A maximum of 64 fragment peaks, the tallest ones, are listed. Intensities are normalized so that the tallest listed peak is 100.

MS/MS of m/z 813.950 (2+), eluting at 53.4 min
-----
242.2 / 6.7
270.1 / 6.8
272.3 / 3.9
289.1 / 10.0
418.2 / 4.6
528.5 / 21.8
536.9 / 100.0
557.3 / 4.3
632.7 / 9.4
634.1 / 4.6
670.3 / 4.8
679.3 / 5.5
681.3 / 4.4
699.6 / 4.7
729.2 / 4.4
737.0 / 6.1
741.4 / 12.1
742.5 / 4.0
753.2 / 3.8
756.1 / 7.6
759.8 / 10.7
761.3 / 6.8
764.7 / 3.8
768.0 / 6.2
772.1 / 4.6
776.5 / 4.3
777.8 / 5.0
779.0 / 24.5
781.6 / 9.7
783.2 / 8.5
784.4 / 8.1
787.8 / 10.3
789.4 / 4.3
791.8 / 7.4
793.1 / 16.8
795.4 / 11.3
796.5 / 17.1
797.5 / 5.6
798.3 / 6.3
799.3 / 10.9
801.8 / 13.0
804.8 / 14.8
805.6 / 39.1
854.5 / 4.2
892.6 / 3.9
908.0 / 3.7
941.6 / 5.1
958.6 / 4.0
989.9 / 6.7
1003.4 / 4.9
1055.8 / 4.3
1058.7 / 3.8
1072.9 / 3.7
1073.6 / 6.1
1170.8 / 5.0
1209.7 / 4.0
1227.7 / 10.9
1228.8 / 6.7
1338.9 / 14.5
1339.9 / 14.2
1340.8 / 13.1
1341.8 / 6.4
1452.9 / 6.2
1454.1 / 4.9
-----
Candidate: (cam)-LVLGDNSLAIRENR 0.90
Modifications: carbamidomethylation on the N-terminus
Monoisotopic mass: 1625.8849 Da
Bonds covered: 6 of 13
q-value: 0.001
Stretches of unproven order: L1-V2, L3-D5, S7-R11
Annotation: 242.2 a2, 270.1 b2, 289.1 y2, 418.2 y3, 536.9 y9++, 557.3 y4-NH3, 679.3 y12++, 741.4 y6-NH3, 742.5 y6-NH3 iso1, 804.8 precursor-H2O++, 854.5 y7-NH3, 941.6 y8-NH3, 958.6 y8, 1209.7 b11, 1227.7 y11-NH3, 1228.8 y11-NH3 iso1, 1338.9 b12, 1339.9 b12 iso1, 1452.9 b13, 1454.1 b13 iso1

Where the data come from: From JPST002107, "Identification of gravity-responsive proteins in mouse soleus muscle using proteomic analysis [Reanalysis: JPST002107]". Sample species: Mus musculus. Conditions of this sample: strain: C57BL/6J; material: soleus muscle; treatment: hypergravity. Protease: trypsin. Source instrument: LTQ Orbitrap Elite. Fragment tolerance: 0.5 m/z.